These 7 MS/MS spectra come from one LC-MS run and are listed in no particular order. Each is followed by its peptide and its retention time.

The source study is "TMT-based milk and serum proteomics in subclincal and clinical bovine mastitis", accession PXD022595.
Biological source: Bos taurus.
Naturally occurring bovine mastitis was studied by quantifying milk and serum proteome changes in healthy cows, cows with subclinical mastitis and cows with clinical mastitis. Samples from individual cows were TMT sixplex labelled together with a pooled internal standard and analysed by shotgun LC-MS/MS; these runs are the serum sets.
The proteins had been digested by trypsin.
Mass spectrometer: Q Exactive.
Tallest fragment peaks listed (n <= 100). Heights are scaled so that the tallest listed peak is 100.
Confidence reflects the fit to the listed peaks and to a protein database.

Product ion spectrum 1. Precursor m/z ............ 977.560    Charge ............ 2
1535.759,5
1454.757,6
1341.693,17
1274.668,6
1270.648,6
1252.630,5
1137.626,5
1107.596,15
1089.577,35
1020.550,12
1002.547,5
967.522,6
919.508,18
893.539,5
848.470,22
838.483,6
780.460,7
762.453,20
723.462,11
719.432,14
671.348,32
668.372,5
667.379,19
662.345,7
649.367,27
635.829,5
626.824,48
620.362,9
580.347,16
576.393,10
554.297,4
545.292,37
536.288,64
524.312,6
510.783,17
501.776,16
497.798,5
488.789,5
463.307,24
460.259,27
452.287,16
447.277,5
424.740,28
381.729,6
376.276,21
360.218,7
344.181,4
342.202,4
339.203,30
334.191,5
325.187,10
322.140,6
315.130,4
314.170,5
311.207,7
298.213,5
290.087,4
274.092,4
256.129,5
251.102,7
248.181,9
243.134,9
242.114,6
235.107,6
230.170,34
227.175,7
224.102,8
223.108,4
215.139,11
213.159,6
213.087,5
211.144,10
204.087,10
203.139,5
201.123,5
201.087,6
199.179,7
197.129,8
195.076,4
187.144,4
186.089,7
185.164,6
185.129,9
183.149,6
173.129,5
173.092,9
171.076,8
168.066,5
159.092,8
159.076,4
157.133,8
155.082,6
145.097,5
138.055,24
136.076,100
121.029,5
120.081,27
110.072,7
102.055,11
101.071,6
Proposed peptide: (+229.16)-LYNVEATSYALLALLA
Estimated probability: 0.99
Peaks accounted for:
ion	m/z
imm. Y	136.076
b8-H2O	1089.577
intact tag	230.170
b5	848.470
b6	919.508
b10	1341.693
b8	1107.596
b4	719.432
b7	1020.550
imm. E	102.055
b3	620.362
y2-H2O	185.129
internal SYA	322.140
b11	1454.757
b9	1270.648
b9-H2O	1252.630
y2	203.139
b7-H2O	1002.547
y3-H2O	298.213
RT: 139.4 min

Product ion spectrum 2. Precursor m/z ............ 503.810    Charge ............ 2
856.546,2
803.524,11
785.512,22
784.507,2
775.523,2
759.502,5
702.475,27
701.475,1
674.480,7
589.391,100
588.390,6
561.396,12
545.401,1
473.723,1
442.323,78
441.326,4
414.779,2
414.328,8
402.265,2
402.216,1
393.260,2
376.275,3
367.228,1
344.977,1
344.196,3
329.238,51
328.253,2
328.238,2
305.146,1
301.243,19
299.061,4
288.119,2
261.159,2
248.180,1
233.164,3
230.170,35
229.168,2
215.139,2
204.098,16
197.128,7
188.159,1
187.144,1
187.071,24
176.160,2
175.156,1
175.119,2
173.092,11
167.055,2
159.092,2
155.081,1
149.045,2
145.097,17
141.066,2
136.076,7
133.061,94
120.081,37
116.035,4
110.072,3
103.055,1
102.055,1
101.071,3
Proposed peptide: (+229.16)-VIFITAN
Estimated probability: 0.99
Peaks accounted for:
ion	m/z
b3	589.391
y1	133.061
b2	442.323
b1	329.238
imm. F	120.081
intact tag	230.170
b4	702.475
y2-NH3	187.071
b5-H2O	785.512
a1	301.243
internal TA-CO	145.097
y2	204.098
a3	561.396
internal TA	173.092
b5	803.524
a2	414.328
internal IT-H2O	197.128
a4	674.480
y1-NH3	116.035
internal IF-CO	233.164
internal IT	215.139
b6-H2O	856.546
a5	775.523
internal IF	261.159
y3-NH3	288.119
internal TA-H2O	155.081
y3	305.146
internal IT-CO	187.144
RT: 94.8 min

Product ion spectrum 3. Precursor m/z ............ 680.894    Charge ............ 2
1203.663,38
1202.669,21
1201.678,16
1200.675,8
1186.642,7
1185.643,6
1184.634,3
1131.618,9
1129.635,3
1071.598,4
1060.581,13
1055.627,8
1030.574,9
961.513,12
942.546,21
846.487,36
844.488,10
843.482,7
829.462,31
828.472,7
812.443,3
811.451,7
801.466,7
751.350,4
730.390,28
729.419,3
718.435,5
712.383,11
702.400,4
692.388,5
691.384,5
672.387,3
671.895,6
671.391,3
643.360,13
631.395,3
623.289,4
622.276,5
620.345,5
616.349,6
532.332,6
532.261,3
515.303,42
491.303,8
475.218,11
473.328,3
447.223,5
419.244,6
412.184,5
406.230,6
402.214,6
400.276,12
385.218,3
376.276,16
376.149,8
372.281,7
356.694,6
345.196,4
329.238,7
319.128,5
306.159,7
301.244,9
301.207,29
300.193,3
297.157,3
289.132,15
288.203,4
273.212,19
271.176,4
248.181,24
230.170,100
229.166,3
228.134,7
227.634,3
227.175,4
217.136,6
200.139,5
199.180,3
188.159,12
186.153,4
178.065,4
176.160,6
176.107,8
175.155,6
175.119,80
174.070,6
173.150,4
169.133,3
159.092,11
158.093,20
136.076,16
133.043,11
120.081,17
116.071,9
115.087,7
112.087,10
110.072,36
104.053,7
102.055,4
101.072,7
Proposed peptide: (+229.16)-AVDQSVLLMR
Estimated probability: 0.99
Peaks accounted for:
ion	m/z
intact tag	230.170
y1	175.119
b3	515.303
y7	846.487
b6	829.462
b1	301.207
b5	730.390
b7	942.546
y1-NH3	158.093
a1	273.212
y2-NH3	289.132
y9	1060.581
b4	643.360
b2	400.276
y8	961.513
b5-H2O	712.383
imm. R-NH3	112.087
b8	1055.627
imm. Q	101.072
imm. M	104.053
a6	801.466
b6-H2O	811.451
y7-H2O	828.472
a2	372.281
y2	306.159
parent-H2O^2	671.895
y3	419.244
y3-NH3	402.214
y4	532.332
y6	718.435
a5	702.400
internal LL	227.175
internal SVL	300.193
internal LL-CO	199.180
parent-NH3^2	672.387
b6-NH3	812.443
y5	631.395
RT: 76.6 min

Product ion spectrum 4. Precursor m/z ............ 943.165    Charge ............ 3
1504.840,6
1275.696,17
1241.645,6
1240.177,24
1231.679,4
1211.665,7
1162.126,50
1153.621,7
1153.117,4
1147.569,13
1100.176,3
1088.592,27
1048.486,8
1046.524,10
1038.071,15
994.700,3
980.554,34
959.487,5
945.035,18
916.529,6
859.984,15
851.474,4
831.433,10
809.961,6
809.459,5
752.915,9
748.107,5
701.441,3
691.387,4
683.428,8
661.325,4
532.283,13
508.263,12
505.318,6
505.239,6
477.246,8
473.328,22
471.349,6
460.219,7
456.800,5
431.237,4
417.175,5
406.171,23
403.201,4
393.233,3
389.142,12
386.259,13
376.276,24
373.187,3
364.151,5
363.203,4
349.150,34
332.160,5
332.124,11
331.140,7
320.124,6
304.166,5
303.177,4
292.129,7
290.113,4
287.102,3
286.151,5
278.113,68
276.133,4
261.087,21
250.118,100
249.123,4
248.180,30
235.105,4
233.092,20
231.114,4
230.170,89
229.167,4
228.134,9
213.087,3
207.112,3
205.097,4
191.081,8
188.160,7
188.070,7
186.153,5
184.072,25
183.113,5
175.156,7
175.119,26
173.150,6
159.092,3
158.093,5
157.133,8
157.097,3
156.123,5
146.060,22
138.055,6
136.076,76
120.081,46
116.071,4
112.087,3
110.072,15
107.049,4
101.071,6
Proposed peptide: NYAGVFTDAGLTLK(+229.16)TSQGLETQQR
Estimated probability: 0.99
Peaks accounted for:
ion	m/z
a2	250.118
intact tag	230.170
imm. Y	136.076
b2	278.113
y19^2	1162.126
imm. F	120.081
y16^2	980.554
b3	349.150
y18^2	1088.592
y1	175.119
y21^2	1240.177
b4	406.171
b2-NH3	261.087
y15^2	945.035
y22^2	1275.696
y17^2	1038.071
y13^2	859.984
y10	1147.569
y4	532.283
b4-NH3	389.142
b3-NH3	332.124
y7	831.433
y9	1046.524
y11^2	752.915
internal AGV	228.134
a5	477.246
y19-NH3^2	1153.621
b3-H2O	331.140
y20^2	1211.665
internal YAG	292.129
b5	505.239
y14^2	916.529
imm. Q	101.071
internal LK(+229.16)	471.349
y12^2 13C	809.961
y11	1504.840
y12^2	809.459
y2-NH3	286.151
internal FTD	364.151
internal GVF	304.166
y8	959.487
y1-NH3	158.093
internal FT	249.123
y5	661.325
y2	303.177
y19-H2O^2	1153.117
internal FT-H2O	231.114
y13-NH3^2	851.474
y3	431.237
internal GV	157.097
imm. R-NH3	112.087
RT: 82.3 min

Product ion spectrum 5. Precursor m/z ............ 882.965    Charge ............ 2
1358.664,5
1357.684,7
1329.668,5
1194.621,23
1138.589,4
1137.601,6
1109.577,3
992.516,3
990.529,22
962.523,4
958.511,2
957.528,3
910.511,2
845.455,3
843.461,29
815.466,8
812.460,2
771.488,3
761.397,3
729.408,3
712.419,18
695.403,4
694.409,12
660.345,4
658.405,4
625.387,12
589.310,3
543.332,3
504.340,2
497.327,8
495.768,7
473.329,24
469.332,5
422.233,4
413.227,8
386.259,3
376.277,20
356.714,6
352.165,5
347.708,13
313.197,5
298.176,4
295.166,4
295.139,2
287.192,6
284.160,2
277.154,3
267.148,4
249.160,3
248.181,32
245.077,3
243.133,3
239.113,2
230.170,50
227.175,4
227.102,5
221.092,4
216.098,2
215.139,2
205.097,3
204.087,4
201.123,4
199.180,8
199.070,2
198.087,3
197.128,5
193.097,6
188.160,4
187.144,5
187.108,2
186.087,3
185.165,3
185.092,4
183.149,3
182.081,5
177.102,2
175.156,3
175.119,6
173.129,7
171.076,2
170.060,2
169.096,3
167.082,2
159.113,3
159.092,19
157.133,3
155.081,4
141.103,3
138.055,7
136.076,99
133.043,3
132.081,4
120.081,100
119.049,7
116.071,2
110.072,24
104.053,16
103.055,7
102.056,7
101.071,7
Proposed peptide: (+229.16)-GPIQSMFFGYLLY
Estimated probability: 0.99
Peaks accounted for:
ion	m/z
imm. F	120.081
imm. Y	136.076
intact tag	230.170
b6	843.461
b9	1194.621
b7	990.529
b5	712.419
imm. M	104.053
b5-H2O	694.409
b4	625.387
b3	497.327
a6	815.466
internal LL-CO	199.180
b10	1357.684
imm. Q	101.071
b1	287.192
b8	1137.601
internal GY-CO	193.097
y1	182.081
internal FFG	352.165
a3	469.332
y2	295.166
internal LL	227.175
internal GY	221.092
internal QS-H2O	198.087
y2-H2O	277.154
internal FG	205.097
internal QS	216.098
internal FG-CO	177.102
RT: 131.4 min

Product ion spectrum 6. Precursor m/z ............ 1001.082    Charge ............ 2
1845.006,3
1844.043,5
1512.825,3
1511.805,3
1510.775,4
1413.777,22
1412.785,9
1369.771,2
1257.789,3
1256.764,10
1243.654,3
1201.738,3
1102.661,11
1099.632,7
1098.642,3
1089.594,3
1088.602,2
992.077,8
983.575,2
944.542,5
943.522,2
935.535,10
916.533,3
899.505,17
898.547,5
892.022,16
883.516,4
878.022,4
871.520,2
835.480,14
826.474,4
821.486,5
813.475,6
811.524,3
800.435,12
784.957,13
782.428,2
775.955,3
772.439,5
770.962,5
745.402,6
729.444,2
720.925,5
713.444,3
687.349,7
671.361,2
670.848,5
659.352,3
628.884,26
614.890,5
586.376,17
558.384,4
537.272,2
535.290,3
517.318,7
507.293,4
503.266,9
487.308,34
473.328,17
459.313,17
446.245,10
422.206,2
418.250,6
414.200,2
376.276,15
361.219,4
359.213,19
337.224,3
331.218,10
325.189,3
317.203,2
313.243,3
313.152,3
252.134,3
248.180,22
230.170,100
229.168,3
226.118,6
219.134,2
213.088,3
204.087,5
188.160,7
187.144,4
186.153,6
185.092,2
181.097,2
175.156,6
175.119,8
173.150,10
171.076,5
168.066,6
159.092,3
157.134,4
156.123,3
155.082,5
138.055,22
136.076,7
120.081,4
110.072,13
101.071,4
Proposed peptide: (+229.16)-ESGPSLVK(+229.16)PSQTLSL
Estimated probability: 0.99
Peaks accounted for:
ion	m/z
intact tag	230.170
b8^2	628.884
b1	359.213
b7	899.505
b13^2	892.022
b12^2	835.480
b11^2	784.957
b6	800.435
y8	1102.661
b14^2	935.535
a1	331.218
b2	446.245
b8	1256.764
b3	503.266
parent-H2O^2	992.077
b5	687.349
a2	418.250
y14-NH3^2	813.475
y7	745.402
a6	772.439
b10^2	720.925
imm. Q	101.071
b12-H2O^2	826.474
b13-NH3^2	883.516
a5	659.352
internal PSQ	313.152
y9	1201.738
b11-H2O^2	775.955
internal PSQT	414.200
b6-H2O	782.428
y2	219.134
RT: 81.0 min

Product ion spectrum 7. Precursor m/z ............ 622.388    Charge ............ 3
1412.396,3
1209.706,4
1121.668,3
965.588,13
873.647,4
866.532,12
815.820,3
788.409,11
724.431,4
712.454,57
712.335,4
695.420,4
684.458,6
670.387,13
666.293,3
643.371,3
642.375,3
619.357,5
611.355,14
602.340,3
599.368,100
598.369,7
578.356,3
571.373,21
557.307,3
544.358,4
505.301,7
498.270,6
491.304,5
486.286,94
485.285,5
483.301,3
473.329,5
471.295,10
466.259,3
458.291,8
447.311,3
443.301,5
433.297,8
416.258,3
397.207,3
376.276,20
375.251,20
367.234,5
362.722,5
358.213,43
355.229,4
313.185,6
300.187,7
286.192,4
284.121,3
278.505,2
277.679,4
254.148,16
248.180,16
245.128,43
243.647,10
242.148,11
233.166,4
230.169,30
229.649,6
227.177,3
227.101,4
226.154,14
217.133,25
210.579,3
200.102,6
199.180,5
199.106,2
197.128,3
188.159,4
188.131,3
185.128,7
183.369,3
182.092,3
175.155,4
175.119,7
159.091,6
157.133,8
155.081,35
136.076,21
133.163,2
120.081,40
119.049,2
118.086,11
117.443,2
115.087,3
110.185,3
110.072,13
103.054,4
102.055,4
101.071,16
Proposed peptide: (+229.16)-QQLIPGVPFLLQALV
Estimated probability: 0.99
Peaks accounted for:
ion	m/z
b3	599.368
b2	486.286
b4	712.454
internal PFL	358.213
imm. F	120.081
intact tag	230.169
a3	571.373
imm. Q	101.071
internal PGV	254.148
internal PGVPFL	611.355
b7	965.588
internal PFLLQA	670.387
b6	866.532
y1	118.086
internal PFLL	471.295
a2	458.291
internal PGVPF	498.270
internal LQA	313.185
a4	684.458
internal IPGV	367.234
b9	1209.706
b4-NH3	695.420
RT: 136.0 min